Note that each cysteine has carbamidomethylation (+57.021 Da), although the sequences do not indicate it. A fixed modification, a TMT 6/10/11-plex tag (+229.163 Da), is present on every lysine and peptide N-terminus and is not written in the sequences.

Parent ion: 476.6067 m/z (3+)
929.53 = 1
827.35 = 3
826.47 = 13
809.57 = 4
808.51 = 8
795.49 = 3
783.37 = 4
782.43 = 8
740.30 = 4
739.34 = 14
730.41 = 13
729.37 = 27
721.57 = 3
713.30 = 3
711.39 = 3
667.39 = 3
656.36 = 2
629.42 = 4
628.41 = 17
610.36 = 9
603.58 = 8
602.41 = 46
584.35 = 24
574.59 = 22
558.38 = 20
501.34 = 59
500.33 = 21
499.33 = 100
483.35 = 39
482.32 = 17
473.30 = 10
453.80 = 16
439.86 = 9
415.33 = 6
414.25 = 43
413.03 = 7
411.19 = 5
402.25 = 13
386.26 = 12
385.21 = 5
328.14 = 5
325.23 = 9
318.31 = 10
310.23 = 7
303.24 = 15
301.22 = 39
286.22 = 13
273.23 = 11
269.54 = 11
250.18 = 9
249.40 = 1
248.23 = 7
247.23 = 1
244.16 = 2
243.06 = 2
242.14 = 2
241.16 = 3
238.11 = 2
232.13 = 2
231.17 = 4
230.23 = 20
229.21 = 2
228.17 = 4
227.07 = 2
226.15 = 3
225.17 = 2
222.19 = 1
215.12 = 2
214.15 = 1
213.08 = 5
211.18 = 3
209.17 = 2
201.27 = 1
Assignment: ALSTPTEPVQR (0.99)
Elemental formula: C59[13C]4H107N16[15N]O20
Mass error: -0.0 ppm
Bond coverage: 8 of 10
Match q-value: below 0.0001
Protein: Proteasome subunit beta type-10 (Psmb10, O35955)
Taxon: Mus musculus
Precursor neutral mass: 1426.798 Da
Residues whose order the peaks leave open: L2-S3, Q10-R11
Peak labels: y2 = 303.24 | y3 = 402.25 | y4 = 499.33 | y4++ = 250.18 | y5 = 628.41 | y6 = 729.37 | y7 = 826.47 | b1 = 301.22 | b3 = 501.34 | b4 = 602.41 | b7 = 929.53 | y2-NH3 = 286.22 | y3-NH3 = 385.21 | y4-NH3 = 482.32 | y5-H2O = 610.36 | y6-H2O = 711.39 | b3-H2O = 483.35 | b4-H2O = 584.35 | b6-H2O = 782.43 | a1 = 273.23 | a2 = 386.26 | a3 = 473.30 | y4 13C = 500.33 | b4 13C = 603.58 | y5 13C = 629.42 | y6 13C = 730.41 | b6-H2O 13C = 783.37 | y7 13C = 827.35

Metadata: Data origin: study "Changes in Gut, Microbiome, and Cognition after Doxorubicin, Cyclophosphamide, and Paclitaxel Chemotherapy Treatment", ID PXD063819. Origin (species): Mus musculus. Mice were treated with chemotherapy (doxorubicin, cyclophosphamide and paclitaxel) to relate intestinal inflammation, gut microbiome changes and cognitive changes. Proteins were quantified in one TMT multiplex combining treated and control samples, split into basic-pH super-fractions. enzyme=trypsin. The mass spectrometer was Orbitrap Eclipse. Fragments were measured at unit resolution, so match them within 0.5 m/z.